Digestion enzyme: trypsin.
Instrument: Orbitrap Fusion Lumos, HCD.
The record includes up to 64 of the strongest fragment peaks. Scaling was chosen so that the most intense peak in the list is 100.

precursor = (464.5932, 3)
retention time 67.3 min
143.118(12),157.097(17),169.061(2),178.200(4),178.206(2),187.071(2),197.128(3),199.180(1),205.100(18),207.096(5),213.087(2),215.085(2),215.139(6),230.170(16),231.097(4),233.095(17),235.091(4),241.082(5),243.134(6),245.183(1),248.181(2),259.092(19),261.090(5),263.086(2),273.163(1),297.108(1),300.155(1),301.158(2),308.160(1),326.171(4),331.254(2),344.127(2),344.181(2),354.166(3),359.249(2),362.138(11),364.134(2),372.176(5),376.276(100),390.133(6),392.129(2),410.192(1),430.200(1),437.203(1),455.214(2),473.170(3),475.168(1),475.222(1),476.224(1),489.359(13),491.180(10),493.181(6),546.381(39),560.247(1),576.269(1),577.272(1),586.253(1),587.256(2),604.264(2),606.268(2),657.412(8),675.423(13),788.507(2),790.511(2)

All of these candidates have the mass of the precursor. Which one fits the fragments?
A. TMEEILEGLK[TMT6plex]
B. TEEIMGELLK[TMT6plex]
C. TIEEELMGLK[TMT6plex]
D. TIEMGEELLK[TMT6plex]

Option A, TMEEILEGLK[TMT6plex]. Matches (b and y ions) = 10 for A, 6 for B, 7 for C and 6 for D.

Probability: 99%
Peak labels: 376.28: y(1), 546.38: y(3), 259.09: internal EE, 205.10: a(2), 233.10: b(2), 230.17: cleaved tag, 675.42: y(4), 489.36: y(2), 362.14: b(3), 491.18: b(4), 657.41: y(4)-H2O, 243.13: internal EI, 390.13: internal MEE, 215.14: internal EI-CO, 241.08: internal EE-H2O, 261.09: internal ME, 372.18: internal EEI, 231.10: internal EE-CO, 354.17: internal EEI-H2O, 473.17: b(4)-H2O, 359.25: y(1)-NH3, 344.13: b(3)-H2O, 604.26: b(5), 169.06: internal EG-H2O, 215.09: b(2)-H2O, 187.07: internal EG, 788.51: y(5), 245.18: y(2)²⁺, 576.27: a(5), 300.16: internal LEG, 586.25: b(5)-H2O